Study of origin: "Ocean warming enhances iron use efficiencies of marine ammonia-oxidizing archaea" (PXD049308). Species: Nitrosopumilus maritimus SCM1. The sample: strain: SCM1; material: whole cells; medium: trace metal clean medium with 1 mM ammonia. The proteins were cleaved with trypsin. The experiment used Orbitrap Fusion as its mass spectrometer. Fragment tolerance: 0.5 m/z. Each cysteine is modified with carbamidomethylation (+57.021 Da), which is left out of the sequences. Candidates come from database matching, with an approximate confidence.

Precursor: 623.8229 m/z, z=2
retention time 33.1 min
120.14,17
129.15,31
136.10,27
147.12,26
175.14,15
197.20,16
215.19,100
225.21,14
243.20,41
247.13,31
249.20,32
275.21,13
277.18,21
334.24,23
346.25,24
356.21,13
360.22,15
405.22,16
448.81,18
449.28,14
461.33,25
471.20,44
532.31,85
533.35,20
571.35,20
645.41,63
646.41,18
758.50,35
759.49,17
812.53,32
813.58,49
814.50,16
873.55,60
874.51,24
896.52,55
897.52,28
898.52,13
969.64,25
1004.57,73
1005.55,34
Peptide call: EIMDLIADAQK
Confidence in the match: 99%
Other possibilities: none found
Modifications: none | Mass error: +3.0 ppm | Matched intensity: 61% | Protein match: ABC transporter related (Nmar_0874, A9A1D5) | Residues: 201-211 | Species: Nitrosopumilus maritimus | Neutral mass: 1245.631 Da | Residues whose order the peaks leave open: E1-I2, D8-A9
Interpreted peaks:
y1-18 129.15
y1 147.12
a2 215.19
b2-18 225.21
b2 243.20
y2 275.21
y3 or a3 346.25
b3-18 356.21
y4 461.33
b4-18 471.20
y5 532.31
y5 iso1 533.35
y6 645.41
y6 iso1 646.41
y7 758.50
y7 iso1 759.49
y8 873.55
y8 iso1 874.51
y9 1004.57
y9 iso1 1005.55